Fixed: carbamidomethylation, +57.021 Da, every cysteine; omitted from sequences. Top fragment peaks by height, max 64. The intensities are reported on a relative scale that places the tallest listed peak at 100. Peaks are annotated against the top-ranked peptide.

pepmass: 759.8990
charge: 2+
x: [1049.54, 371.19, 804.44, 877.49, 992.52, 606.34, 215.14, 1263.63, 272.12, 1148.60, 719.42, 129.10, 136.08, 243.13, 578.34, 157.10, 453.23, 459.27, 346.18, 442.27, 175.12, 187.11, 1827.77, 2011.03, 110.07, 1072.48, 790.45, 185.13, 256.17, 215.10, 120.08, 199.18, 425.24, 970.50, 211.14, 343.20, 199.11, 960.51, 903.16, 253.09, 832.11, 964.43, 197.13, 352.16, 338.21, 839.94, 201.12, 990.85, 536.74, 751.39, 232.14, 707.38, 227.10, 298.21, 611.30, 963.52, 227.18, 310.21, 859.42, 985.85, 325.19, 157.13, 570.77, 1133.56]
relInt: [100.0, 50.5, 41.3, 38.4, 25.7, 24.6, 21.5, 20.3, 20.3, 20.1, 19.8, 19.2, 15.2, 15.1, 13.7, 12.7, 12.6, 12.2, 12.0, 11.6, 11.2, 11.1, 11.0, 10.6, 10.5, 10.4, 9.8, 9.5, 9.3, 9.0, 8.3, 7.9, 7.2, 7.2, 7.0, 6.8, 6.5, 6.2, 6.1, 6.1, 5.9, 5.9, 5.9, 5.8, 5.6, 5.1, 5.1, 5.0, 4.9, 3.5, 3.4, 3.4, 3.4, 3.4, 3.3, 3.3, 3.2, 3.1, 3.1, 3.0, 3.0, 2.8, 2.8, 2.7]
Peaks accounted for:
ion	m/z
y1	175.12
y2	232.14
y3	346.18
y4	459.27
y5	606.34
y6	719.42
y7	790.45
y8	877.49
y9	992.52
y10	1049.54
y11	1148.60
y12	1263.63
b2	157.10
b3	256.17
b4	371.19
a2	129.10
a4	343.20
internal-AL-28	157.13
internal-AL	185.13
internal-VD-28	187.11
internal-VD	215.10
internal-GVD	272.12
immonium F	120.08
Match: VGVDVGDSALFINGR - high, 99%
Modifications: none
Cleavages seen: 13 of 14
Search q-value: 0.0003
Precursor neutral mass: 1517.783 Da

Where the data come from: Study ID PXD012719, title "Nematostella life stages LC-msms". The sample material stems from Nematostella vectensis. Digestion was done with trypsin. Spectra from Q Exactive. Fragment peaks have been charge-reduced to 1+ wherever their charge could be determined.